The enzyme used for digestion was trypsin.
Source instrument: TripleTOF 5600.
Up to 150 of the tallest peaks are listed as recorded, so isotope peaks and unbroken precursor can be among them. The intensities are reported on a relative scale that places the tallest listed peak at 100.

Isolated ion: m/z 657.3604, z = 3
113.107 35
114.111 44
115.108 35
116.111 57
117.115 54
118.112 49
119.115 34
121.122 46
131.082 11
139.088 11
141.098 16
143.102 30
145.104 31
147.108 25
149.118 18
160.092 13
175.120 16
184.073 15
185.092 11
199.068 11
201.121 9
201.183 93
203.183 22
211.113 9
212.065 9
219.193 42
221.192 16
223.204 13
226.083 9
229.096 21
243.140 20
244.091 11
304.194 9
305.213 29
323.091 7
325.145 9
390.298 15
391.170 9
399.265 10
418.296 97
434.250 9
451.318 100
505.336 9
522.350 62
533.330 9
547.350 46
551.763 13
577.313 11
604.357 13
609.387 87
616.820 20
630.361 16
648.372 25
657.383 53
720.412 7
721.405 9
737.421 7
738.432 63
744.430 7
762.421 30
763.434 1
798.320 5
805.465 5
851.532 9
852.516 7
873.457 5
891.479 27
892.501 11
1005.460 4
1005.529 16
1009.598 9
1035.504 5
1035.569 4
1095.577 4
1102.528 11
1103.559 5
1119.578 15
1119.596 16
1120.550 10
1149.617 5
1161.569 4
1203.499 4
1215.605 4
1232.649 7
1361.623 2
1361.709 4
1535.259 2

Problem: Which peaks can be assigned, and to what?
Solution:
  113.107 reporter ion
  114.111 reporter ion
  115.108 reporter ion
  116.111 reporter ion
  117.115 reporter ion
  118.112 reporter ion
  119.115 reporter ion
  121.122 reporter ion
  229.096 int NN
  305.213 whole tag
  390.298 a1
  418.296 b1
  451.318 y1
  505.336 y2-NH3
  522.350 y2
  547.350 b2
  609.387 y3
  720.412 y4-H2O
  721.405 y4-NH3
  738.432 y4
  744.430 b4-H2O
  762.421 b4
  851.532 y5
  873.457 b5-H2O
  891.479 b5
  1005.529 b6
  1102.528 b7-NH3
  1119.578 b7
  1215.605 b8-NH3
  1232.649 b8
  1361.709 b9

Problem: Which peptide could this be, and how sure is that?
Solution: {"[iTRAQ8plex]-IETNENNLESAK[iTRAQ8plex]": "99%"}